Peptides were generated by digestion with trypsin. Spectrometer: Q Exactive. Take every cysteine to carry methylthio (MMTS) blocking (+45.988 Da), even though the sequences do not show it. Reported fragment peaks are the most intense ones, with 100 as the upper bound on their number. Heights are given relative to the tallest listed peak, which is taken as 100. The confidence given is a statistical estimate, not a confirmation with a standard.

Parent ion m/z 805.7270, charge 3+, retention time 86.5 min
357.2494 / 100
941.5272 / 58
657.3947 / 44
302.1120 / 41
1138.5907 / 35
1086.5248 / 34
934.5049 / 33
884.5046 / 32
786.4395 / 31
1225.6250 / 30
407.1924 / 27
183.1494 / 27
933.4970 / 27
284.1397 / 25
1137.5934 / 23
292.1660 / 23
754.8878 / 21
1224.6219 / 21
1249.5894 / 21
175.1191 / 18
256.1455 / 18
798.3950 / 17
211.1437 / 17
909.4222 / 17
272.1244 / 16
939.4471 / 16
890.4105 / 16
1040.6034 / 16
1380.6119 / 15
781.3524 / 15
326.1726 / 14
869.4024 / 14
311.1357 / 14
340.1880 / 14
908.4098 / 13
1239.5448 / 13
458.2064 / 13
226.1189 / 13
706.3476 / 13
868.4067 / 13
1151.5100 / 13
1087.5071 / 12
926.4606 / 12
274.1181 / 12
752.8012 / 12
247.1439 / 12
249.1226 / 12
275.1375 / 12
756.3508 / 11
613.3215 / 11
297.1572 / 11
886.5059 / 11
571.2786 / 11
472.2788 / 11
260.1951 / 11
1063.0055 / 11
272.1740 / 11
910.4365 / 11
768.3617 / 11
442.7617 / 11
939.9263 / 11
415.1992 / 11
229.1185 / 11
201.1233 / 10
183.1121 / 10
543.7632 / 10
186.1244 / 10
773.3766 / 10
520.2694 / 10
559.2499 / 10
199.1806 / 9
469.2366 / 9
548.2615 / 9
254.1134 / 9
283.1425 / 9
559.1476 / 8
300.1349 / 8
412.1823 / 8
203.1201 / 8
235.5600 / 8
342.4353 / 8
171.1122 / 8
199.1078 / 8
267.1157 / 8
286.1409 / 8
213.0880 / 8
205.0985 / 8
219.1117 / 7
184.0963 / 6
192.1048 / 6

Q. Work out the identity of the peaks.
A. 260.1951 = y2 | 357.2494 = y3 | 472.2788 = y4 | 657.3947 = y6 | 786.4395 = y7 | 933.4970 = y8 | 1137.5934 = y10 | 1224.6219 = y11 | 292.1660 = b2 | 407.1924 = b3 | 706.3476 = b5 | 908.4098 = b7 | 275.1375 = b2-NH3 | 890.4105 = b7-H2O | 326.1726 = int DPL | 415.1992 = int DWL | 458.2064 = int SPWS | 1225.6250 = y11 iso1

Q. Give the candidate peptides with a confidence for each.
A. {"YKDWLDSPWSGFFEGKDPLK": "99%"}

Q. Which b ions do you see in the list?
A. b2, b3, b5 and b7.

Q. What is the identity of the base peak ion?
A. Identity of m/z 357.2494: y3 - the last 3 residues (PLK), charge 1+.

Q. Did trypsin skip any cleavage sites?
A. 2, namely after K2 and K16.